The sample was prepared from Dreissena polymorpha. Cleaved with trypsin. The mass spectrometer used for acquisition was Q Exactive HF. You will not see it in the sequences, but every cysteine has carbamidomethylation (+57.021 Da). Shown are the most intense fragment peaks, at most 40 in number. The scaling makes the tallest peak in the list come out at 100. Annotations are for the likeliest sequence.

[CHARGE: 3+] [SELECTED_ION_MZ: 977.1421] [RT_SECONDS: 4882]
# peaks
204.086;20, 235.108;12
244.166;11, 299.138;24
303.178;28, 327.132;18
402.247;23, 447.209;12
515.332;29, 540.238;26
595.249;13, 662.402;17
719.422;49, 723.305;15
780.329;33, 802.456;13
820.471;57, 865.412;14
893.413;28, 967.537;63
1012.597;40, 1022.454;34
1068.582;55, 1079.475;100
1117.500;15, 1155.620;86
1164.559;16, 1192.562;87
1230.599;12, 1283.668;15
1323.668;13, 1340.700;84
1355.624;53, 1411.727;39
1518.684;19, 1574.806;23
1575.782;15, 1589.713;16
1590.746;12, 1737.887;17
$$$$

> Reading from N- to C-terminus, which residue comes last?
Arginine (R)

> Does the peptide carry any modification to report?
No, none to report.

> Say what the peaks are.
1079.475 -> b10+ | 1192.562 -> b11+ | 1155.620 -> y10+ | 1340.700 -> y12+ | 967.537 -> y8+ | 820.471 -> y7+ | 1068.582 -> y9+ | 1355.624 -> b12+ | 719.422 -> y6+ | 1411.727 -> y13+ | 1022.454 -> b9+ | 780.329 -> b7+ | 515.332 -> y4+ | 303.178 -> y2+ | 893.413 -> b8+ | 540.238 -> b10++ | 299.138 -> internal-YY-CO | 1574.806 -> y14+ | 402.247 -> y3+ | 1518.684 -> b13+ | 327.132 -> internal-YY | 662.402 -> y5+ | 1589.713 -> b14+ | 1164.559 -> a11+ | 1283.668 -> y11+ | 723.305 -> b6+ | 865.412 -> a8+ | 595.249 -> b5+ | 1323.668 -> y12-NH3+ | 802.456 -> y7-H2O+ | 447.209 -> b8++ | 235.108 -> internal-YA

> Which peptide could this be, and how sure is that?
* HIDNDQGLEGIYYAGQSTFTGFLVQR, firm

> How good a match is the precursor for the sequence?
Compared with the calculated m/z (977.1420), the error amounts to +0.1 ppm.

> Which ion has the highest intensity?
m/z 1079.475 = b10+; the first 10 residues (HIDNDQGLEG), charge 1+.

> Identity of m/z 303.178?
The signal at m/z 303.178 is annotated y2+: the last 2 residues (QR), charge 1+.

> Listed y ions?
y2, y3, y4, y5, y6, y7, y8, y9, y10, y11, y12, y13 and y14.